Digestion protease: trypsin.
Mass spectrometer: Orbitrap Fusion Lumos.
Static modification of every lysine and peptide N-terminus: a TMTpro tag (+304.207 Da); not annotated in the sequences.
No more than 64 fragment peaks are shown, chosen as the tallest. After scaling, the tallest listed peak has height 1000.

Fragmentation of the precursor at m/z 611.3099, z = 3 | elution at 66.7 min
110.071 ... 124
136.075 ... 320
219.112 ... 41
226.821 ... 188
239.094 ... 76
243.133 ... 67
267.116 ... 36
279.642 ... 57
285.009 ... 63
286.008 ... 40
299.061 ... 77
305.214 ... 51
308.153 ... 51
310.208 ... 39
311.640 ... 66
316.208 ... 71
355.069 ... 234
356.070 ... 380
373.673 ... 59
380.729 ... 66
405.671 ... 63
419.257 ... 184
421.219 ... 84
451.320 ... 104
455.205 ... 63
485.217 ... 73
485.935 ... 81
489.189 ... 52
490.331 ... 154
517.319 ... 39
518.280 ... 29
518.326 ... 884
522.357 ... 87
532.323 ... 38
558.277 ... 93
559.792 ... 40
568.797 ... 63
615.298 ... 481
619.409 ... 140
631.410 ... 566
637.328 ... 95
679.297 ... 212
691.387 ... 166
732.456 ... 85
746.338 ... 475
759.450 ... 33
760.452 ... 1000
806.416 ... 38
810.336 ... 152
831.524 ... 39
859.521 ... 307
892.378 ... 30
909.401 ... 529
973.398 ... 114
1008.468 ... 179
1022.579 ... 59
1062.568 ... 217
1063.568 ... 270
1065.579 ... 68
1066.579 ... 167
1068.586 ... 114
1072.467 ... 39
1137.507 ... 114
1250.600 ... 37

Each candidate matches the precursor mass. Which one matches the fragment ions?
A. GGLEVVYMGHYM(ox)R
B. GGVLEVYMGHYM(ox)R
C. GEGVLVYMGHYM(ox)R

B, peptide GGVLEVYMGHYM(ox)R. Totals of matched b and y ions: 11 for A, 13 for B and 10 for C.

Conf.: 99%
What each peak is: 110.071 = imm H, 136.075 = imm Y, 243.133 = int. LE, 279.642 = y4-CH4SO++, 305.214 = whole tag, 311.640 = y4++, 373.673 = y6-CH4SO++, 405.671 = y6++, 419.257 = b2, 421.219 = y3-CH4SO, 485.217 = y3, 489.189 = int. YMGH, 490.331 = a3, 518.326 = b3, 558.277 = y4-CH4SO, 615.298 = y5-CH4SO, 631.410 = b4, 679.297 = y5, 732.456 = a5, 746.338 = y6-CH4SO, 760.452 = b5, 810.336 = y6, 831.524 = a6, 859.521 = b6, 909.401 = y7-CH4SO, 973.398 = y7, 1008.468 = y8-CH4SO, 1022.579 = b7, 1072.467 = y8, 1137.507 = y9-CH4SO, 1250.600 = y10-CH4SO